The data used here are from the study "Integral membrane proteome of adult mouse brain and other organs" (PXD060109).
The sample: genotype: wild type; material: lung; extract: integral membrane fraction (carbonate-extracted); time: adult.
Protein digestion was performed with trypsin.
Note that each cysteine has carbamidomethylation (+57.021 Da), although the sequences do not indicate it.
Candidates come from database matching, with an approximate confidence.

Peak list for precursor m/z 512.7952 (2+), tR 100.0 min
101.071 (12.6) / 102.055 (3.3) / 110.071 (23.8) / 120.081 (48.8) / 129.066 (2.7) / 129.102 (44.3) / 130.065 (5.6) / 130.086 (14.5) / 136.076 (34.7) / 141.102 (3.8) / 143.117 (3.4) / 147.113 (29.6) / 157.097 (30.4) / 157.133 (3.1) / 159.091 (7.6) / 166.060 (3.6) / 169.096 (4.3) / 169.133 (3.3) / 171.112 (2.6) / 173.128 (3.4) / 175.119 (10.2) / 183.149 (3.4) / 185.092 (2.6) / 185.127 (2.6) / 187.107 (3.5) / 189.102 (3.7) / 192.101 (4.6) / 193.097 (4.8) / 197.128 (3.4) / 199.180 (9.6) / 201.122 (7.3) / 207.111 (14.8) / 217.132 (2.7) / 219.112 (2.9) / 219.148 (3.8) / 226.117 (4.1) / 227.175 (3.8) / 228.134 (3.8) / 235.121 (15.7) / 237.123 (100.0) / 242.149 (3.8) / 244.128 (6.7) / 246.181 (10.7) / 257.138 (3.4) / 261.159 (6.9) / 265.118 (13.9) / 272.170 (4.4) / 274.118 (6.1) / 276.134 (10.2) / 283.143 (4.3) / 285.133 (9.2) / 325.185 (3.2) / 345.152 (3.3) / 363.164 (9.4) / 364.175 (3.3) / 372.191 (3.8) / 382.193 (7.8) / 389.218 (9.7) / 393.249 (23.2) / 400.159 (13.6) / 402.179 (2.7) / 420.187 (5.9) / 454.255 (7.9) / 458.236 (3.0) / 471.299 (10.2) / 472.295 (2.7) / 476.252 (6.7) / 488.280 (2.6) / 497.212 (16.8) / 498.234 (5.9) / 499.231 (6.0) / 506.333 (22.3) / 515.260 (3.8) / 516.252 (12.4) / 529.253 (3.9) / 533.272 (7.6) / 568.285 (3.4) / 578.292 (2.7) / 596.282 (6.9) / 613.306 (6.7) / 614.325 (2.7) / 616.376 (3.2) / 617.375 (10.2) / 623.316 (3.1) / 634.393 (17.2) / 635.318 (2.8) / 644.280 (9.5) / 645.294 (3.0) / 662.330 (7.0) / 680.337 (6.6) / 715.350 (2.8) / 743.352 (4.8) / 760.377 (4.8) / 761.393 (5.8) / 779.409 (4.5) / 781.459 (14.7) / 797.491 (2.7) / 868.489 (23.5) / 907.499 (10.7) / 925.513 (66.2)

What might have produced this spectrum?
#1 VGSFQLFVK [0.99]

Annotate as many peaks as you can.
147.11: y1, 246.18: y2, 393.25: y3, 506.33: y4, 634.39: y5, 781.46: y6, 868.49: y7, 925.51: y8, 157.10: b2, 244.13: b3, 779.41: b7, 130.09: y1-NH3, 907.50: y8-H2O, 454.26: y8-H2O++, 226.12: b3-H2O, 614.33: b6-H2O, 761.39: b7-H2O, 129.10: a2, 363.16: int(SFQ), 389.22: int(FQL), 420.19: int(GSFQ), 476.25: int(SFQL), 101.07: imm(Q), 120.08: imm(F)

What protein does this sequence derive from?
Phosphatidylinositol 4-kinase type 2-beta (Pi4k2b, Q8CBQ5), residues 241 to 249.

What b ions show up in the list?
b2, b3 and b7.

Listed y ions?
y1, y2, y3, y4, y5, y6, y7 and y8.